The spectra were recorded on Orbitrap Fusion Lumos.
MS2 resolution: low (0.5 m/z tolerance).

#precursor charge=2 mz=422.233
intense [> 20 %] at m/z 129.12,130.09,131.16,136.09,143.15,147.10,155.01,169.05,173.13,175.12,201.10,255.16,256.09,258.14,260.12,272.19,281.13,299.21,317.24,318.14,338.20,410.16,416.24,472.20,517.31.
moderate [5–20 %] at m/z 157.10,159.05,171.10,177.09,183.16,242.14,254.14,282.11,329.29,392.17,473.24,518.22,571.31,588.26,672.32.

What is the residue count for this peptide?
The peptide is 9 residues long.

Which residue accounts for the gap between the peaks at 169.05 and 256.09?
The interval measures 87.04 and matches serine (S), residue mass 87.03.

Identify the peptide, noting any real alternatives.
(-17.03)-QGSATVGLK
Est. probability: 0.99

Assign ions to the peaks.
[(129.12, "y1-H2O"), (147.10, "y1"), (169.05, "b2"), (242.14, "y2-H2O"), (256.09, "b3"), (260.12, "y2"), (299.21, "y3-H2O"), (317.24, "y3"), (338.20, "y7(2+)"), (410.16, "b5-H2O"), (416.24, "y4"), (517.31, "y5"), (518.22, "y5 iso1"), (571.31, "y6-NH3"), (588.26, "y6")]

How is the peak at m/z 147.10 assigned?
The ion y1 accounts for m/z 147.10: the last residue (K), charge 1+.